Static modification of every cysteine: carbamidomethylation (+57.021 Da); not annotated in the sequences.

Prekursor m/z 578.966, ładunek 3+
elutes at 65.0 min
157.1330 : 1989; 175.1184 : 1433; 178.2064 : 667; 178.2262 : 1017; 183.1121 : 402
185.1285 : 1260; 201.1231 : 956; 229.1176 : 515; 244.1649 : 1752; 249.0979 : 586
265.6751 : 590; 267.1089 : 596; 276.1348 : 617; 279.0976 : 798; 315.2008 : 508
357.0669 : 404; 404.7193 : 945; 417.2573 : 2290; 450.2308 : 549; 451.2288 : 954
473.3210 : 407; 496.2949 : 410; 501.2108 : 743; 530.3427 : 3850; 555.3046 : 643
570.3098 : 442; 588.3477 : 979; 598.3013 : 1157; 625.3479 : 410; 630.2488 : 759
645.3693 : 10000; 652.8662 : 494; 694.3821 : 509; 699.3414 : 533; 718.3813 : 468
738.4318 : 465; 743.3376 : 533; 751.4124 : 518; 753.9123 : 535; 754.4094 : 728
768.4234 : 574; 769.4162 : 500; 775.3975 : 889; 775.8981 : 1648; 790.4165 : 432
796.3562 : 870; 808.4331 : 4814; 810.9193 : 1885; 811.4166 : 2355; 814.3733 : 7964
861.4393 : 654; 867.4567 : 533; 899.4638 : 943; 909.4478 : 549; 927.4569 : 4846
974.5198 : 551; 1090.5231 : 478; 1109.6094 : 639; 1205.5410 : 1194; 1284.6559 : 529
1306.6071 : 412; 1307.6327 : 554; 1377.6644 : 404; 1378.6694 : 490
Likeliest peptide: ALEHFTDLYDIK[+114.0429]R
Posterior probability: 0.99
PTMs: a diglycine remnant of ubiquitin on K12 | Formula: C78H119N21O24 | Matched intensity: 66% | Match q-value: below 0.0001 | Protein: Clathrin heavy chain 1 (CLTC, Q00610) | Residues: 626-638 | Species: Homo sapiens | Precursor neutral mass: 1733.876 Da | Residues whose order the peaks leave open: A1-L2, E3-H4
Assigned peaks:
- y4+, 645.3693
- b7+, 814.3733
- b8+, 927.4569
- y5+, 808.4331
- y3+, 530.3427
- y2+, 417.2573
- a2+, 157.1330
- y1+, 175.1184
- b2+, 185.1285
- b10+, 1205.5410
- b5+, 598.3013
- internal DL-CO, 201.1231
- b4+, 451.2288
- y5++, 404.7193
- a8+, 899.4638
- b7-H2O+, 796.3562
- internal YD, 279.0976
- internal HFTD, 501.2108
- internal EH, 267.1089
- y3++, 265.6751
- internal EH-H2O, 249.0979
- b8-H2O+, 909.4478
- b6+, 699.3414
- y9+, 1284.6559
- internal DL, 229.1176
- b9+, 1090.5231
- y5-H2O+, 790.4165

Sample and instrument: The biological material was derived from Homo sapiens. Sample conditions: strain: HEK293T; material: cells; genotype: mysterin wild type overexpression; extract: K-ε-GG ubiquitin remnant peptide enrichment. The protease used was trypsin. Mass spectrometer Orbitrap Fusion Lumos, fragmentation HCD.